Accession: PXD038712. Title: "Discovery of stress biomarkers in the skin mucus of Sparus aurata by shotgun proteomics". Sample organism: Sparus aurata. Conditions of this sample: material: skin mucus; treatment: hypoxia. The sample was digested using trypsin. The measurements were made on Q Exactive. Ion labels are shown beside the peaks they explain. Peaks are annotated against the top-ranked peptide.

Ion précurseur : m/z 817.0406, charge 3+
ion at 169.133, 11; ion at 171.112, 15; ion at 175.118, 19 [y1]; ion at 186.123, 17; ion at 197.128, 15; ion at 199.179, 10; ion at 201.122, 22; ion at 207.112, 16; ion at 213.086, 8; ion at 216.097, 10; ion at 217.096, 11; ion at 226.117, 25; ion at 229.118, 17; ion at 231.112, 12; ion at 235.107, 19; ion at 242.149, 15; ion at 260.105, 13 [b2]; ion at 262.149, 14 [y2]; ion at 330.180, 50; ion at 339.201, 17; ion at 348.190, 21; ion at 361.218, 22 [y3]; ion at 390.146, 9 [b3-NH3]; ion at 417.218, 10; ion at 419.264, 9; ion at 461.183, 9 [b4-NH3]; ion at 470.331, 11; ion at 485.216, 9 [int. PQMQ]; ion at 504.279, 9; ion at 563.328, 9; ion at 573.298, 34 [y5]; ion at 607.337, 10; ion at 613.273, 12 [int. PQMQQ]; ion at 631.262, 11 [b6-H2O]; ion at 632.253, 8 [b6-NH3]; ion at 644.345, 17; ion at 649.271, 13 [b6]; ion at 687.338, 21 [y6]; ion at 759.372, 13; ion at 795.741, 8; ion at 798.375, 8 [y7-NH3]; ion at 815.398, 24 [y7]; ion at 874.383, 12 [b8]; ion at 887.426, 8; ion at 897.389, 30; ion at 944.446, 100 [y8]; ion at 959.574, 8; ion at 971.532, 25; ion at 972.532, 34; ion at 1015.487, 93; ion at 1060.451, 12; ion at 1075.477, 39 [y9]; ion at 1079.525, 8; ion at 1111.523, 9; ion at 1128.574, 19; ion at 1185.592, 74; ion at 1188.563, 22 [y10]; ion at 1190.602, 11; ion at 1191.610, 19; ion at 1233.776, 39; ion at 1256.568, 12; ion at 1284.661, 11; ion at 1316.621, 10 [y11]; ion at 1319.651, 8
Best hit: QMFAGNPQMQQLMEQNPDVSR
Posterior probability: 0.99
PTMs: none | Elemental formula: C101H161N31O34S3 | Explained intensity: 33% | Bond coverage: 13 of 20 | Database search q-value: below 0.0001 | Protein's organism: Sparus aurata | Order not shown by the fragments: Q1-M2, F3-N6, P7-Q8, M9-Q10, P17-D18